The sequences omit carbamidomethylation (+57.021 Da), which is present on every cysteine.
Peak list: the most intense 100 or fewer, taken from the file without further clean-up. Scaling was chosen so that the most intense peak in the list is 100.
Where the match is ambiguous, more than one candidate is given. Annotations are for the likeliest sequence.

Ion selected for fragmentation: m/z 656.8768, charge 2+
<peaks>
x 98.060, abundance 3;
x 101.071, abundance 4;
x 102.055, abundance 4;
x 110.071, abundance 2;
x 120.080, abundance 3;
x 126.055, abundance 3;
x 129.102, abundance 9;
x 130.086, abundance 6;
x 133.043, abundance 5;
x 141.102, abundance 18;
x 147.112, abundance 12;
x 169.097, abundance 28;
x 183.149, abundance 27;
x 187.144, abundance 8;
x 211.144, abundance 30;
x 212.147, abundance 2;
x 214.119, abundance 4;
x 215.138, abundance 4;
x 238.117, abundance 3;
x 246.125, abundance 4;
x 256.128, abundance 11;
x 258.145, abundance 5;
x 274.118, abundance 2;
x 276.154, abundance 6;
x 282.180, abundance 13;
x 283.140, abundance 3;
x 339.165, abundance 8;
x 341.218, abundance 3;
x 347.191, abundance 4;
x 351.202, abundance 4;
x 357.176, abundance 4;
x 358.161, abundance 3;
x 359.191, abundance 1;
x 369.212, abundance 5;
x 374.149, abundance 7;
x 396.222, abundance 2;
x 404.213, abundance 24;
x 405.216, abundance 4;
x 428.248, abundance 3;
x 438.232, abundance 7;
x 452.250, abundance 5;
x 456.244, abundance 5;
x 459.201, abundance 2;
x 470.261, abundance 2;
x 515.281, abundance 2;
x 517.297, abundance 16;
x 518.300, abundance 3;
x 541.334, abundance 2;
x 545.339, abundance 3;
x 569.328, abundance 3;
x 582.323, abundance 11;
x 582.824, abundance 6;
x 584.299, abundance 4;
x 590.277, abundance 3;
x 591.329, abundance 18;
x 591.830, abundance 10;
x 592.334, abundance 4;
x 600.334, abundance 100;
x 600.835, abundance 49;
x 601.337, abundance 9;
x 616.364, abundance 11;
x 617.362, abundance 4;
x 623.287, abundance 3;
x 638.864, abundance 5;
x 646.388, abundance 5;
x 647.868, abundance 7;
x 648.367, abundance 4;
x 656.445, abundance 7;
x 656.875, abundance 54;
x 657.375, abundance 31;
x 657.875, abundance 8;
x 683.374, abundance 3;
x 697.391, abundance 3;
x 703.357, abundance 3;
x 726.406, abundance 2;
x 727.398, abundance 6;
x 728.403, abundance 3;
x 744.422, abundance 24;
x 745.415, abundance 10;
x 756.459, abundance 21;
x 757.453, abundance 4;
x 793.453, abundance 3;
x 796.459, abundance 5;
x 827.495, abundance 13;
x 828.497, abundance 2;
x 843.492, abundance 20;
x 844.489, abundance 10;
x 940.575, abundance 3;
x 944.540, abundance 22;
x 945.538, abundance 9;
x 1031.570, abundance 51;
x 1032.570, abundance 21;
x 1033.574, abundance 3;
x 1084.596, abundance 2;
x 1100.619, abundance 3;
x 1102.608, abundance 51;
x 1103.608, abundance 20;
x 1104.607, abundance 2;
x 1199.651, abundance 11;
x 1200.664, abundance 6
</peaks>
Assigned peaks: [(147.112, "y1"), (276.154, "y2"), (347.191, "y3"), (404.213, "y4"), (517.297, "y5"), (616.364, "y6"), (744.422, "y7"), (843.492, "y8"), (944.540, "y9"), (1031.570, "y10"), (1102.608, "y11"), (1199.651, "y12"), (600.334, "y12^2+"), (211.144, "b2"), (282.180, "b3"), (369.212, "b4"), (470.261, "b5"), (569.328, "b6"), (697.391, "b7"), (796.459, "b8"), (129.102, "y1-H2O"), (130.086, "y1-NH3"), (258.145, "y2-H2O"), (726.406, "y7-H2O"), (727.398, "y7-NH3"), (1084.596, "y11-H2O"), (591.329, "y12-H2O^2+"), (351.202, "b4-H2O"), (452.250, "b5-H2O"), (183.149, "a2"), (341.218, "a4"), (541.334, "a6"), (647.868, "precursor-H2O^2+"), (656.875, "precursor^2+"), (141.102, "int PA-CO"), (169.097, "int PA"), (238.117, "int PAS-H2O"), (256.128, "int PAS"), (357.176, "int PAST"), (359.191, "int ASTV"), (428.248, "int TVQV"), (456.244, "int PASTV"), (584.299, "int PASTVQ"), (101.071, "imm(Q)"), (102.055, "imm(E)"), (212.147, "b2 iso1"), (405.216, "y4 iso1"), (518.300, "y5 iso1"), (591.830, "y12-H2O^2+ iso1"), (592.334, "y12-H2O^2+ iso2"), (600.835, "y12^2+ iso1"), (601.337, "y12^2+ iso2"), (617.362, "y6 iso1"), (648.367, "precursor-H2O^2+ iso1"), (657.375, "precursor^2+ iso1"), (657.875, "precursor^2+ iso2"), (728.403, "y7-NH3 iso1"), (844.489, "y8 iso1"), (945.538, "y9 iso1"), (1032.570, "y10 iso1"), (1033.574, "y10 iso2"), (1103.608, "y11 iso1"), (1104.607, "y11 iso2"), (1200.664, "y12 iso1")]
Putative peptide: LPASTVQVLGAEK
How sure: confident, 99%
Competing matches: nothing close
PTMs: none
Molecular formula: C58H101N15O19
Precursor error: -0.6 ppm
Intensity explained: 83%
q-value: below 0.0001
Protein: Nucleolar protein 56 (NEZAVI_LOCUS13215, A0A9P0HMM5)
Position in protein: 294-306
Precursor neutral mass: 1311.739 Da
Order taken from the database: none

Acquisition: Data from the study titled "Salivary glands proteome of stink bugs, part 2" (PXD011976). Source species: Nezara viridula. Recorded for this sample: material: salivary glands; sex and stage: mature female; extract: soluble protein extract, trypsin digest. Protease used: trypsin. The mass spectrometer was Q Exactive Plus.